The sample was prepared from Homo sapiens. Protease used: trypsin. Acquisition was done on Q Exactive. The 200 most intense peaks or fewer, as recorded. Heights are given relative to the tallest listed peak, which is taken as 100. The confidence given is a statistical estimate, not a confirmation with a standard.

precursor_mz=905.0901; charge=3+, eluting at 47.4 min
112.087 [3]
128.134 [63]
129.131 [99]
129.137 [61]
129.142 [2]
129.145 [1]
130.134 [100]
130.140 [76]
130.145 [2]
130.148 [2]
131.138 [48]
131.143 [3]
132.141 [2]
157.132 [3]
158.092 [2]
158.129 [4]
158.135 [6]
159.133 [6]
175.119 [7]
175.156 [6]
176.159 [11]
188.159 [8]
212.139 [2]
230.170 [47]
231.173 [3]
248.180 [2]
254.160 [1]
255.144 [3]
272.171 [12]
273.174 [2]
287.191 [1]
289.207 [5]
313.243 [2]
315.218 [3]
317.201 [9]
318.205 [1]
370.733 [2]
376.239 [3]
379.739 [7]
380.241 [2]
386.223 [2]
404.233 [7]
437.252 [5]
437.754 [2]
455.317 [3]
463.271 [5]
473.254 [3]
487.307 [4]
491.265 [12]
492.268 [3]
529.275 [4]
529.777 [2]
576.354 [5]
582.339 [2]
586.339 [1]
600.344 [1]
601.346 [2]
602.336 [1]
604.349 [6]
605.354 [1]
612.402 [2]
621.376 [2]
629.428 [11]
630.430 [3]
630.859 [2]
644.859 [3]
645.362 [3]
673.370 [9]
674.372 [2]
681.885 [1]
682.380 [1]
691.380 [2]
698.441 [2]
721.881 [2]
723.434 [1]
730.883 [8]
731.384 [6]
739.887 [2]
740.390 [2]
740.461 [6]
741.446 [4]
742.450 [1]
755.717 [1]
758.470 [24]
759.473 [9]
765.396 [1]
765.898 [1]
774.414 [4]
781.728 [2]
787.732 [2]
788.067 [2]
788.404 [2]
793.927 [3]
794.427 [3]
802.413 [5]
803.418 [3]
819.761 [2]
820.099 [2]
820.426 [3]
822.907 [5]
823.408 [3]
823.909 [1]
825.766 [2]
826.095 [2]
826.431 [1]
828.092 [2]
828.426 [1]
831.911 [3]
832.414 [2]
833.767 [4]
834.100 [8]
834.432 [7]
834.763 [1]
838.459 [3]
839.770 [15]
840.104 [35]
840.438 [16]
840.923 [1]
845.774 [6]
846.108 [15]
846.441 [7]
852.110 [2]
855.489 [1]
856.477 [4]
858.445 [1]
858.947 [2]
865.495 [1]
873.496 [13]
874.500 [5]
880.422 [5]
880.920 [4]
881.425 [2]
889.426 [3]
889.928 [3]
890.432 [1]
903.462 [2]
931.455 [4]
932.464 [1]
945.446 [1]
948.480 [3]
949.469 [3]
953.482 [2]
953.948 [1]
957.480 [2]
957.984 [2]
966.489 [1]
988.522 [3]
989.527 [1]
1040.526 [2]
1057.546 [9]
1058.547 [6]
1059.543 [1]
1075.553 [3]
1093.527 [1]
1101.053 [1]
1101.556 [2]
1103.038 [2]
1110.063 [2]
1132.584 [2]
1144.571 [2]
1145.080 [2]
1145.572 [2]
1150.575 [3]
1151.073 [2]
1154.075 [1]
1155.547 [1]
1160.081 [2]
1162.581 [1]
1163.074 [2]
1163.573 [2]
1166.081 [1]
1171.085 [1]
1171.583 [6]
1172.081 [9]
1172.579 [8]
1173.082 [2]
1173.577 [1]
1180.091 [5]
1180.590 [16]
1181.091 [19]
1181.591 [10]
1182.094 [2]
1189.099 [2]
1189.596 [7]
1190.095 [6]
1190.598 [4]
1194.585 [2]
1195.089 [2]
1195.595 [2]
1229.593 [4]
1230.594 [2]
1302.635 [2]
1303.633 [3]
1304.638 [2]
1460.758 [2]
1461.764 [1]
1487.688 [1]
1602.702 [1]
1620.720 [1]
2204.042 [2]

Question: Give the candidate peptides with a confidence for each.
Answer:
  (tmt)-SSSIS(ph)EEK(tmt)GDS(ph)DDEK(tmt)PR	0.99

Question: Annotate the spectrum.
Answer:
imm R-NH3: 112.087
reporter: 128.134
reporter: 129.131
reporter: 129.137
reporter: 129.142
reporter: 129.145
reporter: 130.134
reporter: 130.140
reporter: 130.145
reporter: 130.148
reporter: 131.138
reporter: 131.143
reporter iso1: 132.141
y1-NH3: 158.092
y1: 175.119
intact tag: 230.170
intact tag iso1: 231.173
y2-H2O: 254.160
y2-NH3: 255.144
y2: 272.171
y2 iso1: 273.174
a1: 289.207
y3++: 315.218
b1: 317.201
b1 iso1: 318.205
y4-H2O++: 370.733
a2: 376.239
y4++: 379.739
y4++ iso1: 380.241
b2-H2O: 386.223
b2: 404.233
y5++: 437.252
y5++ iso1: 437.754
a3: 463.271
b3-H2O: 473.254
b3: 491.265
b3 iso1: 492.268
y7-H3PO4++: 529.275
y7-H3PO4++ iso1: 529.777
a4: 576.354
b4-H2O: 586.339
DEK(tmt) internal: 602.336
b4: 604.349
b4 iso1: 605.354
y3-NH3: 612.402
y3: 629.428
y3 iso1: 630.430
b8-H3PO4++: 644.859
b8-H3PO4++ iso1: 645.362
b5-H3PO4: 673.370
b5-H3PO4 iso1: 674.372
b10-H3PO4++: 730.883
b10-H3PO4++ iso1: 731.384
y4-H2O: 740.461
y4-NH3: 741.446
y4-NH3 iso1: 742.450
y4: 758.470
y4 iso1: 759.473
y10-H3PO4++: 793.927
y10-H3PO4++ iso1: 794.427
b6-H3PO4: 802.413
b6-H3PO4 iso1: 803.418
y5-H2O: 855.489
y5-NH3: 856.477
y11-H3PO4++: 858.445
y11-H3PO4++ iso1: 858.947
y5: 873.496
y5 iso1: 874.500
b7-H3PO4: 931.455
b7-H3PO4 iso1: 932.464
y6: 988.522
y6 iso1: 989.527
y7-H3PO4: 1057.546
y7-H3PO4 iso1: 1058.547
y7-H3PO4 iso2: 1059.543
y9-H3PO4: 1229.593
y9-H3PO4 iso1: 1230.594
b10-H3PO4: 1460.758
b10-H3PO4 iso1: 1461.764

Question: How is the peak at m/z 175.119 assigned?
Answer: m/z 175.119 is assigned as y1, that is, the last residue (R), charge 1+.